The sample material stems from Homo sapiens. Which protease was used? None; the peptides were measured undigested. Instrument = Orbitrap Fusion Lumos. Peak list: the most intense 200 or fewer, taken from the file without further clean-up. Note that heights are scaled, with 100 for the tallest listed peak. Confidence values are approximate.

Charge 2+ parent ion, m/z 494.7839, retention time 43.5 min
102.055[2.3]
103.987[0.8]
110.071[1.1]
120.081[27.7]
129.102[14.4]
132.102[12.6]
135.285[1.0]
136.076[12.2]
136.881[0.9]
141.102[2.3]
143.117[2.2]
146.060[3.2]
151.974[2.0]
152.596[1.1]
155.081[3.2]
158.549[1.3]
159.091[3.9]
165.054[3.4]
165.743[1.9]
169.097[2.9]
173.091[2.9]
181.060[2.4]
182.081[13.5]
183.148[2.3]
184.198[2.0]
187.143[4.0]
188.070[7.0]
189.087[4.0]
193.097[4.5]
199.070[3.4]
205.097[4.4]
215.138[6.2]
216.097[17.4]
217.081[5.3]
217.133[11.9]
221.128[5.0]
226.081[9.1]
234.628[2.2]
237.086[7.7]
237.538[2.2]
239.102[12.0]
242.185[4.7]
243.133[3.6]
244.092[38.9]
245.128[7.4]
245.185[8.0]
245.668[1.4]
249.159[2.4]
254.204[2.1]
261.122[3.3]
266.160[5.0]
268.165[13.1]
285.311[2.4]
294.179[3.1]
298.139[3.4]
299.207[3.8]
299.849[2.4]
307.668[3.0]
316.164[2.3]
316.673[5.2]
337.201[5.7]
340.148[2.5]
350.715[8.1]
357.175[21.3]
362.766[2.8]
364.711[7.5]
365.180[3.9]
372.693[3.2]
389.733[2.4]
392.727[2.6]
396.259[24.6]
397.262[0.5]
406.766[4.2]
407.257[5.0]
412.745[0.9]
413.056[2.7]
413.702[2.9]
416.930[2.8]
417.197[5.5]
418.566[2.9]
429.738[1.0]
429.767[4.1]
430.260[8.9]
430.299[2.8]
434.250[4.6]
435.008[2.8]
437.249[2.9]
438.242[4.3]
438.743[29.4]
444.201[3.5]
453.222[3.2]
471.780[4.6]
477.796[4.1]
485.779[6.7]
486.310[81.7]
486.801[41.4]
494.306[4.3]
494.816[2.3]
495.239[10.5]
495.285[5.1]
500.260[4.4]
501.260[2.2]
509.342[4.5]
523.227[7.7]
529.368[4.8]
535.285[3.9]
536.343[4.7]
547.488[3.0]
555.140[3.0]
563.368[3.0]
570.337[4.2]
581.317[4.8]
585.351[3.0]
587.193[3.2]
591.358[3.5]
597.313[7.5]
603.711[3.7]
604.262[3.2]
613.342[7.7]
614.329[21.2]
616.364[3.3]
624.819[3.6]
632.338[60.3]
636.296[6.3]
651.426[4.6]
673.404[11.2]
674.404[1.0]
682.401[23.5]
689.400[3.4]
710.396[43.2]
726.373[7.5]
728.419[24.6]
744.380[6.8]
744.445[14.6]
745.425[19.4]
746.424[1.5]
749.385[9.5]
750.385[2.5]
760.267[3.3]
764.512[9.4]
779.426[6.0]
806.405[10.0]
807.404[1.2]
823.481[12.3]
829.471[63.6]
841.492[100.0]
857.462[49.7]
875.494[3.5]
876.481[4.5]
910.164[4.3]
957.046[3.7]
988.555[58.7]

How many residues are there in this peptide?
Residues: 8.

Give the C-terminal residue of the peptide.
Leucine or isoleucine [L/I].

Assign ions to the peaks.
132.102 -> y1, 245.185 -> y2, 536.343 -> y4, 673.404 -> y5, 337.201 -> y5^2+, 744.445 -> y6, 841.492 -> y7, 245.128 -> b2, 316.164 -> b3, 453.222 -> b4, 581.317 -> b5, 744.380 -> b6, 372.693 -> b6^2+, 857.462 -> b7, 726.373 -> b6-18, 217.133 -> a2, 829.471 -> a7, 485.779 -> prec-18^2+, 988.555 -> prec, 434.250 -> internal PAHK, 500.260 -> internal AHKY, 597.313 -> internal PAHKY, 710.396 -> internal PAHKYI, 110.071 -> immonium H, 120.081 -> immonium F, 136.076 -> immonium Y, 501.260 -> internal AHKY 13C, 674.404 -> y5 13C

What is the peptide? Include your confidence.
1. FPAHKYIL (confidence 99%)

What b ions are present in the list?
b2, b3, b4, b5, b6 and b7.

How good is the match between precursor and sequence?
Using the theoretical m/z of 494.7844, one obtains an error of -1.0 ppm.